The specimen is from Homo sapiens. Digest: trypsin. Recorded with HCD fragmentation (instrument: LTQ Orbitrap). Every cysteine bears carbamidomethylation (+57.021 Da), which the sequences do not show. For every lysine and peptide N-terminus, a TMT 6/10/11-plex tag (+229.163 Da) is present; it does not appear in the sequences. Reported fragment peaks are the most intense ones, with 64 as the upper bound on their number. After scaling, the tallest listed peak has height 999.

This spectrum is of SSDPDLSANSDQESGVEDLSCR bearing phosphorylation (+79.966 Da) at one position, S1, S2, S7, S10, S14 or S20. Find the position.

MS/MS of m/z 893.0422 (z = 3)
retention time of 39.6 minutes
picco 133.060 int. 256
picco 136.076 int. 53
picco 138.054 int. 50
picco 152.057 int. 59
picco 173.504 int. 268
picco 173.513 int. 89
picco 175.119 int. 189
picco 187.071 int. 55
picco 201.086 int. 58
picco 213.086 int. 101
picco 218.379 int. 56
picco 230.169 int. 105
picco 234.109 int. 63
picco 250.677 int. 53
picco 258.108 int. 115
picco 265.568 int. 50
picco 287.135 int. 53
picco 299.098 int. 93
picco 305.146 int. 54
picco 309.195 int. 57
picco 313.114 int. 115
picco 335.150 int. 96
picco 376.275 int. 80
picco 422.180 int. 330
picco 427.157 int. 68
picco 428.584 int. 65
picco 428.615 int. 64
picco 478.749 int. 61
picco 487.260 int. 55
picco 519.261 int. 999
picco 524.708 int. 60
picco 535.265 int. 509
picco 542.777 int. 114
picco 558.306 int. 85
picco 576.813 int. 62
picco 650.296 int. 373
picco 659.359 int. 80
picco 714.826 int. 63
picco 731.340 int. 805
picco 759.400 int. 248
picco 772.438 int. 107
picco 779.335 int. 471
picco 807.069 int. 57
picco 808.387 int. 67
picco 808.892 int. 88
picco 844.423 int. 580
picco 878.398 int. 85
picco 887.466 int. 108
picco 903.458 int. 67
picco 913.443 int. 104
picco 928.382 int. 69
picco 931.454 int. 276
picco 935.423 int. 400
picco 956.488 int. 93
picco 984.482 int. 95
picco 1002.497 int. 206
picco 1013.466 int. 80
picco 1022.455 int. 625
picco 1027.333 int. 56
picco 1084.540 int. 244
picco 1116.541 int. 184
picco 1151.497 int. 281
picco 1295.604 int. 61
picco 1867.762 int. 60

The position is S10, as in SSDPDLSANS(+79.97)DQESGVEDLSCR. Localization to S10 is in line with b7+ at 931.454, b8+ at 1002.497 and b9+ at 1116.541; localization to S7 is not. y9+ at 1022.455 and y10+ at 1151.497: consistent with S10, not with S14. Fits S10, not S2: b3+ at 519.261, b5+ at 731.340 and b6+ at 844.423.

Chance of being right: 99%
Peaks accounted for: y1+ = 175.12, y2+ = 335.15, y3+ = 422.18, y4+ = 535.27, y5+ = 650.30, y6+ = 779.34, y7+ = 878.40, y8+ = 935.42, y9+ = 1022.46, y10+ = 1151.50, b3+ = 519.26, b5+ = 731.34, b6+ = 844.42, b7+ = 931.45, b8+ = 1002.50, b9+ = 1116.54, b7-H2O+ = 913.44, b8-H2O+ = 984.48, a7+ = 903.46, internal DP = 213.09, internal QE = 258.11, intact tag = 230.17